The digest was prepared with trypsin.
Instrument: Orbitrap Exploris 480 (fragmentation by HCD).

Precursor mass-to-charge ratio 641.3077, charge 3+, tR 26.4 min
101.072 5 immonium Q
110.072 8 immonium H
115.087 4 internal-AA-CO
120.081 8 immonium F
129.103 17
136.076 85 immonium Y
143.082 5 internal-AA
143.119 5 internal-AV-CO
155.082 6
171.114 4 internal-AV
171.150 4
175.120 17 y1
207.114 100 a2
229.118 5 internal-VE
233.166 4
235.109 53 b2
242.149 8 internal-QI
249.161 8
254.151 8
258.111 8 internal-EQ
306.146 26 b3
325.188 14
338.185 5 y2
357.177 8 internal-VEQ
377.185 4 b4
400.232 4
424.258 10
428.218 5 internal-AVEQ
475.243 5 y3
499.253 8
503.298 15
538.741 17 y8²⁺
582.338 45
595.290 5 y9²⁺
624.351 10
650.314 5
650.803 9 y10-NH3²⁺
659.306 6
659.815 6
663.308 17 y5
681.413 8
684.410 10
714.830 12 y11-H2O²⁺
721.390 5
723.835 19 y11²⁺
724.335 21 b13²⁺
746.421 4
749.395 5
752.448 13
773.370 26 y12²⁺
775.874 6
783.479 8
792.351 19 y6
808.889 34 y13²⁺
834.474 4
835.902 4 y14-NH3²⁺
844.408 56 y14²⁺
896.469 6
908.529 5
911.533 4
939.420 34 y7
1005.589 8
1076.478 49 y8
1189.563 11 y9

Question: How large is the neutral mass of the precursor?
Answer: Mass (neutral) 1920.901 Da, computed as (m/z − 1.00728) × 3.

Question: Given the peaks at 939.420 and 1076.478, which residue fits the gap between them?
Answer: The residue matching the gap of 137.058 is histidine (H), residue mass 137.059.

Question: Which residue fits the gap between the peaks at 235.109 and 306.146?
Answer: The interval measures 71.037 and matches alanine (A), residue mass 71.037.

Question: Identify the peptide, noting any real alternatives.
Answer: AYAAVEQIHFEGMHYR (confidence 0.99)

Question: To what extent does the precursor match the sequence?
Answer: Against the calculated m/z of 641.3053, the error is +3.7 ppm.

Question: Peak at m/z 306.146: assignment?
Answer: m/z 306.146 is b3: the first 3 residues (AYA), charge 1+.

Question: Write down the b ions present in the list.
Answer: b2, b3, b4 and b13.